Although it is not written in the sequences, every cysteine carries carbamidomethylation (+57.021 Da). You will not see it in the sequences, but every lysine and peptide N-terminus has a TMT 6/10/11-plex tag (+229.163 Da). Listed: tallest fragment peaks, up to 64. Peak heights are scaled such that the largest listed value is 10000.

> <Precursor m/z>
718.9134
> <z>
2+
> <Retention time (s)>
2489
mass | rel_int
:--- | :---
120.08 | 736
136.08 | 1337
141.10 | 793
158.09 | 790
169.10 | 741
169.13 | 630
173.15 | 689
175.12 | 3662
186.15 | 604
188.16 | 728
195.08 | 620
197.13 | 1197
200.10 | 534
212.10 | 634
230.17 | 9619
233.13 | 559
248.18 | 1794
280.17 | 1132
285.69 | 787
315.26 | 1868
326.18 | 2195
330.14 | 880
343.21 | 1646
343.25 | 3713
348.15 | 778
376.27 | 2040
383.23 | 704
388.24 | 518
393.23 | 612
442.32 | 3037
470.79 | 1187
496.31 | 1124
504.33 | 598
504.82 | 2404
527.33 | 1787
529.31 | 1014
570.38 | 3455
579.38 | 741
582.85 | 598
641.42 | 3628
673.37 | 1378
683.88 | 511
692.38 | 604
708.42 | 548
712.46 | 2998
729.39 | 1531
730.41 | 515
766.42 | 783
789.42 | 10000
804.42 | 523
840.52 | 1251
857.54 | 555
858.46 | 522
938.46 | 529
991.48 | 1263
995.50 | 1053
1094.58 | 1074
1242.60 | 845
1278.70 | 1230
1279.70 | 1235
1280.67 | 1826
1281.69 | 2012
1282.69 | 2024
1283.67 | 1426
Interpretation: LVHEGPLTWR (prob. 0.99)
Modifications: only the fixed ones | Theoretical neutral mass: 1435.8139 Da | Error: -1.1 ppm | Protein match: Rho guanine nucleotide exchange factor 1 (ARHGEF1, Q92888) | Precursor neutral mass: 1435.812 Da | Stretches of unproven order: P6-W9
Labelled peaks: 175.12 y1 | 858.46 y7 | 995.50 y8 | 1094.58 y9 | 343.25 b1 | 442.32 b2 | 579.38 b3 | 708.42 b4 | 383.23 b5(2+) | 158.09 y1-NH3 | 315.26 a1 | 230.17 intact tag

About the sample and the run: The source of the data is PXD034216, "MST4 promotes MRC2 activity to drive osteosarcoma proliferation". Taxon: Homo sapiens. Conditions of this sample: strain: SaOS-2; material: osteosarcoma cells; tmt mix: MST4 overexpression and empty vector control, three replicates each. The proteins were cleaved with trypsin. Fragmentation: HCD; instrument: Orbitrap Fusion.